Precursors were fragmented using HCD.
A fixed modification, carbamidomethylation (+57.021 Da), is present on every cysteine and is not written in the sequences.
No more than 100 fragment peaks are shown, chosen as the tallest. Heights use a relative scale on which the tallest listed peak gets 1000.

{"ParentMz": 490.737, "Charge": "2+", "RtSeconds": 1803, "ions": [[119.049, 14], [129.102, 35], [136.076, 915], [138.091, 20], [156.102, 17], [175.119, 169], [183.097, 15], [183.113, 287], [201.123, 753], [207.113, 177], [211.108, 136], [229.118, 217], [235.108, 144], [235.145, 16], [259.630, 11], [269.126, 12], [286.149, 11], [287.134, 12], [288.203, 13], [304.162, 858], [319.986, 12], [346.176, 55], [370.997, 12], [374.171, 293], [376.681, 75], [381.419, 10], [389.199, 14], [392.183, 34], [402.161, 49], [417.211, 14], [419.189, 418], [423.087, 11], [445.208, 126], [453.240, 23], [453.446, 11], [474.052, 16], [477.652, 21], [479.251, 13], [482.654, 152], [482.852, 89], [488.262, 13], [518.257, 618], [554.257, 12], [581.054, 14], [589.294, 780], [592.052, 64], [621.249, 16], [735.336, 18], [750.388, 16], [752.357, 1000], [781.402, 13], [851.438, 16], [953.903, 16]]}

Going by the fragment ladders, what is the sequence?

Precursor at m/z 490.737 and 2+, hence neutral mass 979.459 Da.

y fragments, read from the C-terminus, starting with one water and one proton (19.018):
y1 175.119: +156.101 = R
y2 304.162: +129.043 = E
y3 419.189: +115.027 = D
y4 518.257: +99.068 = V
y5 589.294: +71.037 = A
y6 752.357: +163.063 = Y
Subtracting the last y ion from MH+: 228.11 = a gap consistent with D + L/I, or E + V, or M + P

The b ions, taken from the N-terminus, build up from a proton (1.007):
b2 229.118: +228.111 = a gap consistent with D + L/I, or E + V, or M + P
b3 392.183: +163.065 = Y

Sequence with mass gaps: [228.111 Da]YAVDER.

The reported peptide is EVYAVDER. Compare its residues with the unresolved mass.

The gap of 228.111 is EV, calculated 228.111.
Peptide mass: 979.461 Da (calculated).

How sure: high
Interpreted peaks: 752.357: y6 | 136.076: imm(Y) | 304.162: y2 | 589.294: y5 | 201.123: a2 | 518.257: y4 | 419.189: y3 | 374.171: b3-H2O | 229.118: b2 | 207.113: internal YA-CO | 175.119: y1 | 235.108: internal YA | 211.108: b2-H2O | 445.208: b4-H2O | 376.681: y6^2 | 402.161: y3-NH3 | 392.183: b3 | 735.336: y6-NH3 | 417.211: y7-H2O^2 | 287.134: y2-NH3 | 286.149: y2-H2O | 259.630: y4^2